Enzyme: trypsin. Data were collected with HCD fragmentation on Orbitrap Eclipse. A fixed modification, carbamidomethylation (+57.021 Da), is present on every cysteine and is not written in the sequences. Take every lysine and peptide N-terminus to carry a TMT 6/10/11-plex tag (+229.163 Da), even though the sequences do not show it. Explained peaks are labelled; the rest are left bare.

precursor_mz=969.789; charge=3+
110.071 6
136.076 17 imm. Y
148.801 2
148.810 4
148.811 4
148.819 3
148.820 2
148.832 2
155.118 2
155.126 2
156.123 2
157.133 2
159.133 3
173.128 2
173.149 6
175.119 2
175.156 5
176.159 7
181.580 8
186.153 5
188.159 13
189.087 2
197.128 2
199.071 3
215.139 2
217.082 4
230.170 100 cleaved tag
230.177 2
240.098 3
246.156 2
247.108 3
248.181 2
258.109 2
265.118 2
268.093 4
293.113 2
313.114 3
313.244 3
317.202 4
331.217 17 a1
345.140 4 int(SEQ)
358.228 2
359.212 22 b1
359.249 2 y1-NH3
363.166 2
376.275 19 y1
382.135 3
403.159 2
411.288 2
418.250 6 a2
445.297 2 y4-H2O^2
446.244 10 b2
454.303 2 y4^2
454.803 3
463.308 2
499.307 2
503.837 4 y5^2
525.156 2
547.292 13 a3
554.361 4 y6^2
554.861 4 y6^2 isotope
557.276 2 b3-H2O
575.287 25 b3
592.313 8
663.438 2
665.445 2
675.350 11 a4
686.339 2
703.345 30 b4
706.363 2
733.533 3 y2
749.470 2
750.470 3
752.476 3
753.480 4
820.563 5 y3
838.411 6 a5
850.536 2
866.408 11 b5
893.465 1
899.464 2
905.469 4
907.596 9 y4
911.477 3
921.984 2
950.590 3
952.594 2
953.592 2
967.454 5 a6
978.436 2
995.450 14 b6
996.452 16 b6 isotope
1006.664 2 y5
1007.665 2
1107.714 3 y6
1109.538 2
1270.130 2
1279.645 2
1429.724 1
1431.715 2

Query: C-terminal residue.
K = lysine.

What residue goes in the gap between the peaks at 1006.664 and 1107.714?
Measured gap 101.050 versus residue mass 101.048: a match to threonine (T).

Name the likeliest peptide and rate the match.
ESEQYEIS[Phospho]S[Phospho]ENDTVSSKK (confident, 98%)